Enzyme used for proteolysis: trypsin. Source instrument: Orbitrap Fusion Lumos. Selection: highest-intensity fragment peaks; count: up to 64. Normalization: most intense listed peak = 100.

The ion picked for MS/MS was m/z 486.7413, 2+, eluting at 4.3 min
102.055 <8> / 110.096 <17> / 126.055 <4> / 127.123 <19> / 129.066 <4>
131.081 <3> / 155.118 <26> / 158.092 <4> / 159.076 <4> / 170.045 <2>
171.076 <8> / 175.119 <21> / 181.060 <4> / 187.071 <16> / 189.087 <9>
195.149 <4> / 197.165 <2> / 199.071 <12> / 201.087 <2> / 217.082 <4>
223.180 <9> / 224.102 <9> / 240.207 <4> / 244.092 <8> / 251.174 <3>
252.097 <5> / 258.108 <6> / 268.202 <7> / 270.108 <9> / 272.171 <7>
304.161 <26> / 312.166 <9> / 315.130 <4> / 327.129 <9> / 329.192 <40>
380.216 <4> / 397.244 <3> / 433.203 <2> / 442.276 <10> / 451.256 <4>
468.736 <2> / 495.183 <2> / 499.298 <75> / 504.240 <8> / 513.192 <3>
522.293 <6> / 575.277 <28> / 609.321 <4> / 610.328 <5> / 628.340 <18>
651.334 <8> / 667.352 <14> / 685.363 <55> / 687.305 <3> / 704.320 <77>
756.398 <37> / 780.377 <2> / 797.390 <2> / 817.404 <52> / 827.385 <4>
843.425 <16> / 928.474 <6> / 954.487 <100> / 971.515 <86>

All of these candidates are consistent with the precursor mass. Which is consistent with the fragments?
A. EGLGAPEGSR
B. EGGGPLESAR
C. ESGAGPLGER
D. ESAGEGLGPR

Answer D: ESAGEGLGPR. Looking at matched b and y ions, we get 3 for A, 4 for B, 6 for C and 10 for D.

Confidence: firm, 99%
Peak identities: a1 = 102.055 | y1-NH3 = 158.092 | y1 = 175.119 | a2 = 189.087 | b2-H2O = 199.071 | b2 = 217.082 | internal GEG = 244.092 | internal AGE = 258.108 | b3-H2O = 270.108 | y2 = 272.171 | y3-NH3 = 312.166 | internal AGEG = 315.130 | b4-H2O = 327.129 | y3 = 329.192 | y4 = 442.276 | y5 = 499.298 | b6-H2O = 513.192 | y6-H2O = 610.328 | y6 = 628.340 | y7-H2O = 667.352 | y7 = 685.363 | y8 = 756.398 | y9 = 843.425